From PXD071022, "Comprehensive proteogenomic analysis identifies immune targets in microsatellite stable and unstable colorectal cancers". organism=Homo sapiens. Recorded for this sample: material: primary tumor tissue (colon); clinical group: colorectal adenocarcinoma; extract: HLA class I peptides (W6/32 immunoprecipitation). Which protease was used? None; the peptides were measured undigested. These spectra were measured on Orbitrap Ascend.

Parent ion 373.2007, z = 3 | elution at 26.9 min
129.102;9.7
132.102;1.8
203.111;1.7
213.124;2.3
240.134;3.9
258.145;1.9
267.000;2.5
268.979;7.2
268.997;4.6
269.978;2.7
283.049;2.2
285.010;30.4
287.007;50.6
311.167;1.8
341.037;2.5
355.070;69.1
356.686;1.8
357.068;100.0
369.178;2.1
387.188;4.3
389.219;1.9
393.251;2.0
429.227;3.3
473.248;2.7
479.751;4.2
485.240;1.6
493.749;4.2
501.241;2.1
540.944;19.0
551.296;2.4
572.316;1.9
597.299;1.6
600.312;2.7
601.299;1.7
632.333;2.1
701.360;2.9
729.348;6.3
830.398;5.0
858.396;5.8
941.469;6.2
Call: KEEVSRQEL (probable)
Bond coverage: 5 of 8; From protein: Transcriptional adapter 3 (TADA3, O75528); Position in protein: 372-380; Species: Homo sapiens; Residues the ladder does not order: K1-E2, S5-Q7
Marked peaks: b3+ (387.188) | b8++ (493.749) | b2-H2O+ (240.134) | b7++ (429.227) | y5+ (632.333) | b3-H2O+ (369.178) | b2+ (258.145) | b6-NH3++ (356.686) | y1+ (132.102) | b8-NH3++ (485.240)